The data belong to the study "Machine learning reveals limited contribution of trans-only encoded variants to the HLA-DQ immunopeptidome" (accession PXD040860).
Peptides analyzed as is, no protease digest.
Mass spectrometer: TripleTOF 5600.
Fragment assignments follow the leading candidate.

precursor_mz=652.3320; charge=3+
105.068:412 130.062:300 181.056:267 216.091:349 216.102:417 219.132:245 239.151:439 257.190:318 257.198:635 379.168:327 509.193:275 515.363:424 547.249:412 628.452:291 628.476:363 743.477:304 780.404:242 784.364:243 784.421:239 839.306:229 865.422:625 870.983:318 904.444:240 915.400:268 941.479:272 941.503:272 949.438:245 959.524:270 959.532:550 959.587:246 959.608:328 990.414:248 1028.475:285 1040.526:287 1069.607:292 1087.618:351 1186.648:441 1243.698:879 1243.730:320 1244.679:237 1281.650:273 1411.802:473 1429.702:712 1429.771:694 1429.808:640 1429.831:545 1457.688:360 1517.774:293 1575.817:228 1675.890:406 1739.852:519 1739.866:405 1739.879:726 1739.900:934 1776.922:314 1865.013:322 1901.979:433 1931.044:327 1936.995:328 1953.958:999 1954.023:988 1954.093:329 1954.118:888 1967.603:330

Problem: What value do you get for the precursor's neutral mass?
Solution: The calculation (m/z − 1.00728) × 3 returns 1953.974 Da.

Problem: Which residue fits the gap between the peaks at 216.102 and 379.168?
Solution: The gap comes to 163.066. The residue that fits is tyrosine (Y), residue mass 163.063.

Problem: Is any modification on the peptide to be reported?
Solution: Affirmative: oxidation on M4.

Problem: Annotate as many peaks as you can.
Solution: 515.36 y4; 628.45 y5 +L; 743.48 y6 +D; 959.53 y8 +DT; 1087.62 y9 +Q; 1186.65 y10 +V; 1243.70 y11 +G; 1429.77 y12 +W; 1739.88 y14 +YM(+15.99); 216.10 b2 +SQ; 379.17 b3 +Y; 1069.61 y9-H2O; 1411.80 y12-H2O; 780.40 y13-NH3^2; 1675.89 y14-CH4SO

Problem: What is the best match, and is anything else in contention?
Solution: SQYM(+15.99)WGVQDTDLVLRK, near certain, 98%

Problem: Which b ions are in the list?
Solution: b2 and b3.

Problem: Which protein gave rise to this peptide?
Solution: Tumor necrosis factor alpha-induced protein 3 (TNFAIP3, P21580), residues 109 to 124.

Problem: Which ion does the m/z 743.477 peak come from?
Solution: m/z 743.477 is assigned as y6, that is, the last 6 residues (DLVLRK), charge 1+.